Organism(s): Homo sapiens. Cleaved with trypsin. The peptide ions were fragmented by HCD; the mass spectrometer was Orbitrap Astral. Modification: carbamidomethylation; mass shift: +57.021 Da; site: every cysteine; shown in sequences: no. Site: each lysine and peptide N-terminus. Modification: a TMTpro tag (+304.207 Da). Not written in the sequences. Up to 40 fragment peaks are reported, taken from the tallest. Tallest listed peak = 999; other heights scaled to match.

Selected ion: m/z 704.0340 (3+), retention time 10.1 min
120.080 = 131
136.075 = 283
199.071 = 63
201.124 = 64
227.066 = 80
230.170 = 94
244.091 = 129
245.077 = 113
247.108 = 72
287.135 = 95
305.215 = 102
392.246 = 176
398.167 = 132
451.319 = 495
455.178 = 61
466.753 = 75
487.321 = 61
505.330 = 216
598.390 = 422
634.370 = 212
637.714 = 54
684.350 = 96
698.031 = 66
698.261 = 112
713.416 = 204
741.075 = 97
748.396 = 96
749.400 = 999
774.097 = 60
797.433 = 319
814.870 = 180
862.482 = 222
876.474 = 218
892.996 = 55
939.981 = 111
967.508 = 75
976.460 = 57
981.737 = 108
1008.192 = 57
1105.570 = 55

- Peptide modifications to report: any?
  No modification to report.

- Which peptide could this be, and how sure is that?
  SLEDLQDEYDFK (99%)

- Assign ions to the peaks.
  749.400: b4 | 451.319: y1 | 598.390: y2 | 136.075: immonium Y | 862.482: b5 | 876.474: y4 | 505.330: b2 | 634.370: b3 | 713.416: y3 | 392.246: b1 | 120.080: immonium F | 244.091: int(QD) | 245.077: int(ED) | 305.215: tag ion | 227.066: int(ED-H2O) | 698.031: parent-H2O^3 | 487.321: b2-H2O | 1105.570: b7

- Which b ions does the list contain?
  b1, b2, b3, b4, b5 and b7.

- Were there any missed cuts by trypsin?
  None present.